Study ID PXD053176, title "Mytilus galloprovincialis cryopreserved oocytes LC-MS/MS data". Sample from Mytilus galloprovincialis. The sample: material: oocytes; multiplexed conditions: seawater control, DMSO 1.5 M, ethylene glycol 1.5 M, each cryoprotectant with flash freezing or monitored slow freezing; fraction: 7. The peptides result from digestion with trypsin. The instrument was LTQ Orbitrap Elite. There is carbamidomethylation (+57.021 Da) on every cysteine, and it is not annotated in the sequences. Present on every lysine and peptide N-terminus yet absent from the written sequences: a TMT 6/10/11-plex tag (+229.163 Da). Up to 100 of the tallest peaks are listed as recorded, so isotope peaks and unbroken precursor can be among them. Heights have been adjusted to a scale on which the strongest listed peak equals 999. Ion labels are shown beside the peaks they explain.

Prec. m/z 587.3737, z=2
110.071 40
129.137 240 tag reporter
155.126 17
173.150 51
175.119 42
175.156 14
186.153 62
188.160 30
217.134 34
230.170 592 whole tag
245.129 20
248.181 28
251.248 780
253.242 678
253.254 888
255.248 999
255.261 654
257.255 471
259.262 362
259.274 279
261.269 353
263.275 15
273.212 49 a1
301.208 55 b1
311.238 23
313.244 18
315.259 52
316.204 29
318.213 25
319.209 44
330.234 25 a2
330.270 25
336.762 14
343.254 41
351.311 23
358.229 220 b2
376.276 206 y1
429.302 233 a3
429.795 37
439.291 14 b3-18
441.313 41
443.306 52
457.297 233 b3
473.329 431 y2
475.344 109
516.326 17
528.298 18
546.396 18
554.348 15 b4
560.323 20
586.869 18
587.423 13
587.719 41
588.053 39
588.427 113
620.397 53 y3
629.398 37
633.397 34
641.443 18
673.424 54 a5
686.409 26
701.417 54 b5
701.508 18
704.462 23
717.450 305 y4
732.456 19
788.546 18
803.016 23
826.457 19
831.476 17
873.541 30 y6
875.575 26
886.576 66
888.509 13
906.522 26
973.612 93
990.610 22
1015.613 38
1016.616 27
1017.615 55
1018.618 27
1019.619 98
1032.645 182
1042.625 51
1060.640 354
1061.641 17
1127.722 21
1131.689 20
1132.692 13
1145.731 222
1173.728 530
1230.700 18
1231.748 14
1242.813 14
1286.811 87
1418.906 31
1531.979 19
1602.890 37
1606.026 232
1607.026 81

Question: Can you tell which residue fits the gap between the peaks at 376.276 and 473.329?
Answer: The interval measures 97.053 and matches proline (P), residue mass 97.053.

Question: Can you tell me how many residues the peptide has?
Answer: Its length is 7 residues.

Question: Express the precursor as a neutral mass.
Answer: 1172.733 Da, which is the difference m/z − 1.00728 multiplied by 2.

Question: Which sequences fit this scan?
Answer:
#1 AGVPFPK (prob. 0.95)
Probable co-eluting peptide: LKGESSILVK, 3+, precursor 587.72. Ions: y2 475.344, y3 588.427, y4 701.508, y5 788.546, y6 875.575, b4 886.576, b5 973.612, b6 1060.640, y8 1061.641, b7 1173.728, b8 1286.811, y9 1418.906